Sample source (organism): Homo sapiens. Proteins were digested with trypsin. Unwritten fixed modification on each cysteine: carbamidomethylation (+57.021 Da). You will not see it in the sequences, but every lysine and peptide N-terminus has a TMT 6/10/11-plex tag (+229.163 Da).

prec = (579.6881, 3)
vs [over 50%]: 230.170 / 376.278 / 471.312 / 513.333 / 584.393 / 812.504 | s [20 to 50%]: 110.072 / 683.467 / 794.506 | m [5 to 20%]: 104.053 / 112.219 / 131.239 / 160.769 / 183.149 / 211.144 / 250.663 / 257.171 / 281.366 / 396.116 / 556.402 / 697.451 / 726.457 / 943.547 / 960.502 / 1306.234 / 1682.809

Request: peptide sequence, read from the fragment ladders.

The 3+ precursor at m/z 579.6881 corresponds to a neutral mass of 1736.042 Da.

Reading from the C-terminal end, the y series starts at water plus a proton (19.018):
y1 376.278: +357.260 = K(+229.16)
y2 513.333: +137.055 = H
y4 697.451: +184.118 = tentatively A + L/I, order unknown
y5 794.506: +97.055 = P
Remaining mass between the last y ion and MH+: 942.54 = residues not identified by this step

b series from the N-terminal end, starting value H+ (1.007):
b2 471.312: +470.305 = tentatively L/I + Q, after taking off the terminal +229.16, order unknown
b3 584.393: +113.081 = L/I
b4 683.467: +99.074 = V
b5 812.504: +129.037 = E
b6 943.547: +131.043 = M

So far the sequence reads [470.305 Da]LVEMP[184.118 Da]HK, with masses in place of the unread parts. L = Leu or Ile.

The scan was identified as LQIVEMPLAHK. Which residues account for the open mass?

- (+229.16)-LQ: calculated 470.306, observed 470.305
- LA: calculated 184.121, observed 184.118
Peptide mass: 1736.042 Da (calculated).

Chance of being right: 0.99
Identified fragments: 104.053: imm(M), 110.072: imm(H), 183.149: int PL-CO, 211.144: int PL, 230.170: whole tag, 257.171: y2^2, 376.278: y1, 471.312: b2, 513.333: y2, 556.402: a3, 584.393: b3, 683.467: b4, 697.451: y4, 794.506: y5, 812.504: b5, 943.547: b6